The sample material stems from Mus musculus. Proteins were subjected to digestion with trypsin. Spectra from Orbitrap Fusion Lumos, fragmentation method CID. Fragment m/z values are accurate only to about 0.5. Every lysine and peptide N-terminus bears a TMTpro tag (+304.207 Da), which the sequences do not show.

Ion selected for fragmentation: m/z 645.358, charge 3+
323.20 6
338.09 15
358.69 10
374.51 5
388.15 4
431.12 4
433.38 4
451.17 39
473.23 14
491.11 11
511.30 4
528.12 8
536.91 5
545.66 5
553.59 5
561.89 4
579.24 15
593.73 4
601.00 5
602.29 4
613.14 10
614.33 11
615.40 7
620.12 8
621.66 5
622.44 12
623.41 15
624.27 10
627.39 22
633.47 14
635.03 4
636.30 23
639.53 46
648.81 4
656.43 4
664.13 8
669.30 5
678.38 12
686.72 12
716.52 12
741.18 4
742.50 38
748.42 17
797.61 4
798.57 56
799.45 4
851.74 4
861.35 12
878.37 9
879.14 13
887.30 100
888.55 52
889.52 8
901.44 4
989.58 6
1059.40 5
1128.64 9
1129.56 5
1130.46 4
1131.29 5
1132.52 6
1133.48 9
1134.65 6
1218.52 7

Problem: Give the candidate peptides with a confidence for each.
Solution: {"GEEQLQTQHQK": "firm, 99%"}

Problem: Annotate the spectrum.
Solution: 358.69 (y6+++ or y3++), 431.12 (b5++), 451.17 (y1), 473.23 (y5++ or b2-H2O), 491.11 (b2), 545.66 (b7++), 579.24 (y2), 593.73 (y7++), 602.29 (b3-H2O), 620.12 (b3), 639.53 (prec-H2O+++), 678.38 (b9++), 716.52 (y3), 742.50 (b10++), 748.42 (b4), 861.35 (b5), 989.58 (b6), 1218.52 (b8)

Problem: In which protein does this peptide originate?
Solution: DNA-directed RNA polymerase II subunit RPB2 (Polr2b, Q8CFI7), residues 136 to 146.